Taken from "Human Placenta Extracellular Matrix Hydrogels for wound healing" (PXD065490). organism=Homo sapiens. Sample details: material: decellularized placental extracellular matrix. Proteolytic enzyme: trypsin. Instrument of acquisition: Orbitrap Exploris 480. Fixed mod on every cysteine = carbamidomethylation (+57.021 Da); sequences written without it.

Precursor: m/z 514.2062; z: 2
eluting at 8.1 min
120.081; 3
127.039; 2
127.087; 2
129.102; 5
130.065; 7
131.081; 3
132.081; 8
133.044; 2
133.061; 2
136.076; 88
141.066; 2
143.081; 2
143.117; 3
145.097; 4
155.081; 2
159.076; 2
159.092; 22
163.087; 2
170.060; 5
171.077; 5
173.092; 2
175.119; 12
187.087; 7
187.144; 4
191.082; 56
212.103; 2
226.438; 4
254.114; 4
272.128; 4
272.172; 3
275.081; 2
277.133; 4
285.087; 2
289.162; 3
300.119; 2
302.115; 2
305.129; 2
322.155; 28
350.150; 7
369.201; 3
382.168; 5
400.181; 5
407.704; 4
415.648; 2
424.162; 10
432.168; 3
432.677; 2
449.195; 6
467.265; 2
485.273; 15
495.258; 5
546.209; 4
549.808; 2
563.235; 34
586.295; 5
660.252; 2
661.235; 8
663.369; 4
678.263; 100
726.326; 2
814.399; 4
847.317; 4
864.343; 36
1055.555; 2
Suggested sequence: YWDNCNR
Confidence in the match: secure, 99%
Not ruled out: nothing close
Elemental formula: C43H58N14O14S
Monoisotopic mass: 1026.3978 Da
Precursor mass error: +0.1 ppm
Bond coverage: 6 of 6
Protein's organism: Homo sapiens
Measured neutral mass: 1026.398 Da
Specificity: one end was not made by the enzyme
Residues whose order the peaks leave open: none
Marked peaks:
678.263,y5
136.076,imm Y
864.343,y6
563.235,y4
322.155,a2
159.092,imm W
175.119,y1
424.162,y6-NH3(2+)
661.235,y5-NH3
350.150,b2
449.195,y3
546.209,y4-NH3
847.317,y6-NH3
289.162,y2
432.168,y3-NH3
133.044,imm C(cam)
432.677,y6(2+)
660.252,y5-H2O
302.115,int WD
275.081,int NC